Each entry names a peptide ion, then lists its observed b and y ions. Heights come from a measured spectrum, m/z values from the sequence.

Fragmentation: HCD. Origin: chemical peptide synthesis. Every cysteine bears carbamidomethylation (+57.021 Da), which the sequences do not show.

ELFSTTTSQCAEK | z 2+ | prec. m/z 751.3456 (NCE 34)
147.113 36 y1
243.134 78 b2
347.193 12 y3
390.202 13 b3
507.223 43 y4
635.282 18 y5
679.330 26 b6
722.314 56 y6
823.361 60 y7
924.409 82 y8
1025.457 67 y9
1112.489 100 y10
1259.557 50 y11

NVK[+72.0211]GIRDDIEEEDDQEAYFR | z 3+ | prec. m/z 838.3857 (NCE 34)
175.119 76 y1
214.119 34 b2
322.187 42 y2
414.235 33 b3
471.256 6 b4
485.251 39 y3
485.751 18 b8^2
556.288 63 y4
671.336 9 b11^2
685.330 57 y5
740.441 7 b6
813.389 68 y6
928.416 63 y7
965.409 11 y15^2
970.495 87 b8
1043.443 60 y8
1050.461 57 y17^2
1083.579 28 b9
1150.519 100 y18^2
1172.485 53 y9
1212.622 26 b10
1301.528 31 y10
1341.664 14 b11
1430.571 16 y11
1470.707 9 b12
1585.734 10 b13

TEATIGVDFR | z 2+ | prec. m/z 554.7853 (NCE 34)
175.119 100 y1
231.098 72 b2
302.135 15 b3
322.187 70 y2
403.182 4 b4
437.214 3 y3
536.283 5 y4
593.304 50 y5
706.388 31 y6
807.436 32 y7
878.473 54 y8
1007.516 3 y9

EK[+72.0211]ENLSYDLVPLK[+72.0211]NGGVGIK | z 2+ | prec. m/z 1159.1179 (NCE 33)
147.113 7 y1
260.197 4 y2
317.218 5 y3
330.166 12 b2
416.287 3 y4
459.209 5 b3
473.308 3 y5
530.330 12 y6
573.251 3 b4
644.373 15 y7
686.336 7 b5
844.489 10 y8
957.573 3 y9
1051.458 2 b8
1054.625 100 y10
1153.694 12 y11
1266.778 6 y12
1381.805 8 y13
1544.868 5 y14
1631.900 6 y15

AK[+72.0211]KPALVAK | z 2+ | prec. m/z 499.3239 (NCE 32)
147.113 25 y1
218.150 15 y2
249.158 100 b4^2
272.160 25 b2
317.218 3 y3
341.218 1 b6^2
363.747 1 y7^2
390.753 1 b7^2
430.302 2 y4
463.805 5 y8^2
497.308 1 b4
501.340 2 y5
598.392 30 y6
681.429 4 b6
726.487 19 y7
780.498 5 b7
851.535 4 b8

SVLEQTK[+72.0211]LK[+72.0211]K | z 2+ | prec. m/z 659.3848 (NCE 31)
147.113 37 y1
187.108 100 b2
300.192 20 b3
347.229 35 y2
381.242 3 y5^2
429.234 8 b4
445.271 13 y6^2
460.313 28 y3
486.274 2 b8^2
509.793 1 y7^2
557.293 1 b5
566.335 11 y8^2
586.332 1 b9^2
761.477 42 y5
858.457 1 b7
889.535 42 y6
971.541 1 b8
1018.578 44 y7
1131.662 33 y8

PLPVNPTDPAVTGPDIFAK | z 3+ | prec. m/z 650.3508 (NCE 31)
147.113 100 y1
183.113 14 y3^2
211.144 58 b2
218.150 10 y2
308.197 6 b3
345.695 7 y6^2
365.218 20 y3
374.205 9 y7^2
407.265 9 b4
474.263 11 y9^2
478.302 11 y4
521.308 33 b5
593.329 20 y5
666.346 3 y13^2
690.382 54 y6
747.404 52 y7
771.894 5 y15^2
821.428 5 y16^2
834.436 59 b8
848.451 80 y8
869.954 6 y17^2
947.520 21 y9
1002.525 38 b10
1018.557 2 y10
1101.594 4 b11
1115.609 28 y11
1230.636 4 y12
1259.663 8 b13

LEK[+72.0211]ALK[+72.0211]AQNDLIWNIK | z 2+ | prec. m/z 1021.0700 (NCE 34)
147.113 31 y1
243.134 14 b2
260.197 20 y2
374.240 39 y3
443.250 100 b3
514.287 47 b4
560.319 95 y4
627.371 9 b5
673.403 28 y5
786.487 18 y6
827.487 9 b6
901.514 14 y7
1015.557 20 y8
1143.616 24 y9
1214.653 65 y10
1414.769 42 y11
1527.853 17 y12
1598.890 9 y13

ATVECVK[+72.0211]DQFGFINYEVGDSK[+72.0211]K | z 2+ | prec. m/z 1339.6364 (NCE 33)
347.229 32 y2
434.261 33 y3
606.309 100 y5
705.378 68 y6
834.420 51 y7
1111.527 57 y9
1224.611 43 y10
1428.701 61 y12

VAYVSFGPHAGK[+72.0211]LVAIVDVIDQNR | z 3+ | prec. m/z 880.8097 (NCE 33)
171.113 23 b2
175.119 13 y1
323.169 1 y5^2
334.176 49 b3
417.220 59 y3
433.245 11 b4
520.277 3 b5
532.247 36 y4
643.830 12 b12^2
645.331 45 y5
667.345 3 b6
700.372 17 b13^2
724.366 2 b7
744.400 56 y6
749.906 4 b14^2
785.425 6 b15^2
859.427 97 y7
910.505 2 y16^2
958.478 100 b9
958.495 100 y8
959.031 5 y17^2
987.542 5 y18^2
998.549 1 b19^2
1029.515 7 b10
1061.076 5 y19^2
1071.579 48 y9
1086.537 3 b11
1104.592 18 y20^2
1142.616 67 y10
1154.126 5 y21^2
1233.655 2 b23^2
1235.658 6 y22^2
1241.685 20 y11
1271.177 3 y23^2
1286.653 18 b12
1354.769 9 y12
1399.737 25 b13
1498.805 9 b14
1554.885 2 y13
1569.842 13 b15
1611.906 10 y14
1682.927 7 b16
1682.944 7 y15

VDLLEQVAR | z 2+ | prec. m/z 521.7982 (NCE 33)
175.119 28 y1
215.103 28 b2
246.156 8 y2
328.187 23 b3
345.224 9 y3
358.208 2 y6^2
441.271 1 b4
473.283 33 y4
602.326 100 y5
698.372 2 b6
715.410 75 y6
828.494 50 y7
943.521 44 y8

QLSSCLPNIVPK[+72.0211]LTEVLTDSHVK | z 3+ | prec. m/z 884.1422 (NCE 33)
147.113 7 y1
242.150 14 b2
246.181 4 y2
329.182 9 b3
383.240 5 y3
400.219 3 y7^2
416.214 6 b4
470.272 19 y4
585.299 6 y5
686.347 17 y6
721.398 2 y12^2
769.925 40 y13^2
799.431 23 y7
819.459 3 y14^2
898.499 18 y8
981.549 3 y17^2
1027.542 14 y9
1128.589 32 y10
1241.674 23 y11
1441.790 8 y12
1538.842 100 y13
1637.911 7 y14